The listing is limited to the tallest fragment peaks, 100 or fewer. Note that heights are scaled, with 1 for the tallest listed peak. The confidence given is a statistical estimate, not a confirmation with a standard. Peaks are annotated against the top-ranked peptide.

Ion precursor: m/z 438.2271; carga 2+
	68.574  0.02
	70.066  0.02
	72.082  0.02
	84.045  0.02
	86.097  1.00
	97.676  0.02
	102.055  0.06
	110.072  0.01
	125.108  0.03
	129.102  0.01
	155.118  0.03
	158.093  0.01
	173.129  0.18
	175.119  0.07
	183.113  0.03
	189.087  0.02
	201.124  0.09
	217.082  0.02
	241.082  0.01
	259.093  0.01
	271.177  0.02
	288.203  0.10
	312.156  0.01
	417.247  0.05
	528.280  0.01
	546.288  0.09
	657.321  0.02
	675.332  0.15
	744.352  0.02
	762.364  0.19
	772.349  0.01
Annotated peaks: 175.119 = y1+, 288.203 = y2+, 417.247 = y3+, 546.288 = y4+, 675.332 = y5+, 762.364 = y6+, 201.124 = b2+, 158.093 = y1-NH3+, 271.177 = y2-NH3+, 528.280 = y4-H2O+, 657.321 = y5-H2O+, 744.352 = y6-H2O+, 183.113 = b2-H2O+, 312.156 = b3-H2O+, 173.129 = a2+, 189.087 = internal-SE-CO, 217.082 = internal-SE, 241.082 = internal-EE-H2O, 259.093 = internal-EE, 84.045 = Imm-E-H2O, 86.097 = Imm-L/I, 102.055 = Imm-E
Suggested sequence: LSEEELR (confidence 99%)
Modifications: none
Elemental formula: C36H62N10O15
Precursor error: +0.0 ppm
Explained intensity: 93%
Cleavages seen: 6 of 6
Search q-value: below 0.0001

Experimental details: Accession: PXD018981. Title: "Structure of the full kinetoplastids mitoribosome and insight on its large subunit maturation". Organisms in this study: Leishmania tarentolae and Trypanosoma cruzi cruzi. Cryo-EM study of mitoribosomes purified from the kinetoplastid parasites Leishmania tarentolae and Trypanosoma cruzi. Proteomics of the purified mitoribosome samples identifies their protein composition. The two species are analysed separately, without a treatment comparison. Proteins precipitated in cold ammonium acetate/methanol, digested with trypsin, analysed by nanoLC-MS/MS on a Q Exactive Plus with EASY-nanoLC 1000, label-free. The protease here was trypsin. MS2 fragmentation method: HCD.